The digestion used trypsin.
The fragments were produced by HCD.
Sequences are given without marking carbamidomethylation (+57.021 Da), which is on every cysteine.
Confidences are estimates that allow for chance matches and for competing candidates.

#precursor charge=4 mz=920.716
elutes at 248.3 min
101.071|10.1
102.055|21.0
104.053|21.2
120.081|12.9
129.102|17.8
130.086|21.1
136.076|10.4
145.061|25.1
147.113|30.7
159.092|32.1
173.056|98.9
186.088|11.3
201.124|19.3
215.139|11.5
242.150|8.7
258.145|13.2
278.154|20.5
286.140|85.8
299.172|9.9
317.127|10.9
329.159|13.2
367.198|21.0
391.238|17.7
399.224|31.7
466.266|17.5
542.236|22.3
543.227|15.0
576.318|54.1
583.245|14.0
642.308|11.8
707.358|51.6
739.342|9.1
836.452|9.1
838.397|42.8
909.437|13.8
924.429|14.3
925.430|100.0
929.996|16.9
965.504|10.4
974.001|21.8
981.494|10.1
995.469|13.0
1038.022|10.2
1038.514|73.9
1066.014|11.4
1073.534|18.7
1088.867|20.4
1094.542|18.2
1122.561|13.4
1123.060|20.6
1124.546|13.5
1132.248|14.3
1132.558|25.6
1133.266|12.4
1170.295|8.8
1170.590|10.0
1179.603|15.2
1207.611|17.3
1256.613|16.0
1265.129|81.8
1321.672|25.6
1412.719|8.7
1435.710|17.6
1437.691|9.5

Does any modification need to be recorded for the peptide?
Affirmative: carbamylation on the N-terminus.

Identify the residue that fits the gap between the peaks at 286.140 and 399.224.
gap=113.084; residue=leucine or isoleucine (L/I); residue mass=113.084

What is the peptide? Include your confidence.
[Carbamyl]-EIIQDVTLHDLDVANARPQGGQDILSMMGQLMK, probability 99%

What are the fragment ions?
101.071  imm Q
102.055  imm E
104.053  imm M
129.102  y(1)-H2O
130.086  y(1)-NH3
145.061  a(1)
147.113  y(1)
173.056  b(1)
186.088  internal AN
201.124  internal VT
215.139  internal TL
242.150  internal IQ
258.145  a(2)
278.154  y(2)
286.140  b(2)
299.172  internal GQL
317.127  internal MGQ
391.238  y(3)
399.224  b(3)
576.318  y(5)
583.245  internal PQGGQD
642.308  b(5)
707.358  y(6)
838.397  y(7)
925.430  y(8)
974.001  b(17)(2+)
1038.022  y(19)(2+)
1038.514  y(9)
1073.534  y(20)(2+)
1094.542  y(30)(3+)
1123.060  y(21)(2+)
1256.613  b(23)-NH3(2+)
1265.129  b(23)(2+)
1321.672  b(24)(2+)
1412.719  b(26)-H2O(2+)
1435.710  b(12)

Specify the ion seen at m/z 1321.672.
The peak at m/z 1321.672 is the ion b(24)(2+), which here means the first 24 residues (EIIQDVTLHDLDVANARPQGGQDI), charge 2+.

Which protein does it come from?
RuvB-like 1 (RUVBL1, Q9Y265), residues 233 to 265.